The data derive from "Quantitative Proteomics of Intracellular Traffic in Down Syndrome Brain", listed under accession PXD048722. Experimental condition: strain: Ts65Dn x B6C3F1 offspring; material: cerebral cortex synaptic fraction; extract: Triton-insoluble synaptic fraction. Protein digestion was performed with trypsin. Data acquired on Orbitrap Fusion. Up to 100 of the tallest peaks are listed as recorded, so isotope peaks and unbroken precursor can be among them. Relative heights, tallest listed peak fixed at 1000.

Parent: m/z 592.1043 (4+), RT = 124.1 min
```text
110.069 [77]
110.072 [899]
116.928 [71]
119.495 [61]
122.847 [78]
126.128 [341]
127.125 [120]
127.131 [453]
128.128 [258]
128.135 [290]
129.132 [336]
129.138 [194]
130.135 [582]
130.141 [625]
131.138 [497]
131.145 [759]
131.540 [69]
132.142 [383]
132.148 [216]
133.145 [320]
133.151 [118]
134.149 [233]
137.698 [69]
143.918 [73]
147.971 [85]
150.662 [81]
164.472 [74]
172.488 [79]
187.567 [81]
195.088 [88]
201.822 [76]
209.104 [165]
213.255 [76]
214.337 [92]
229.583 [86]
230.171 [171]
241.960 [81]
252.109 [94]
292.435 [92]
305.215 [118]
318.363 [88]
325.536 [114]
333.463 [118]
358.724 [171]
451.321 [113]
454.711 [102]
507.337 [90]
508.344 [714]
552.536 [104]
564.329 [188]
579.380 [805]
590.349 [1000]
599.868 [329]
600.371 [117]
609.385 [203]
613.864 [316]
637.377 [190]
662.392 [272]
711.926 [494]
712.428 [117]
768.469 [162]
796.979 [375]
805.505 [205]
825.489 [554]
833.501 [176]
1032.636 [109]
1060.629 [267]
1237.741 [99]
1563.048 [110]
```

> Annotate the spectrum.
b3 590.349, imm. H 110.072, y3 579.380, tag reporter 131.145, y2 508.344, tag reporter 130.141, tag reporter 130.135, b14²⁺ 825.489, tag reporter 131.138, b11²⁺ 711.926, tag reporter 127.131, tag reporter 132.142, b13²⁺ 796.979, tag reporter 126.128, tag reporter 129.132, tag reporter 133.145, b9²⁺ 613.864, tag reporter 128.135, b10²⁺ 662.392, tag reporter 128.128, tag reporter 134.149, tag reporter 132.148, tag reporter 129.138, int. PARVNV 637.377, b8²⁺ 564.329, y4²⁺ 358.724, int. HA 209.104, b12²⁺ 768.469, tag reporter 127.125, whole tag 305.215, tag reporter 133.151, b11²⁺ iso1 712.428, y1 451.321, int. GGH 252.109, int. GH 195.088

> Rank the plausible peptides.
[TMTpro]-GLDPARVNVPVIGGHAGK[TMTpro] [0.99]

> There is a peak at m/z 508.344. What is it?
m/z 508.344 is due to y2, that is, the last 2 residues (GK), charge 1+.

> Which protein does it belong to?
Malate dehydrogenase, mitochondrial (Mdh2, P08249), residues 186 to 203.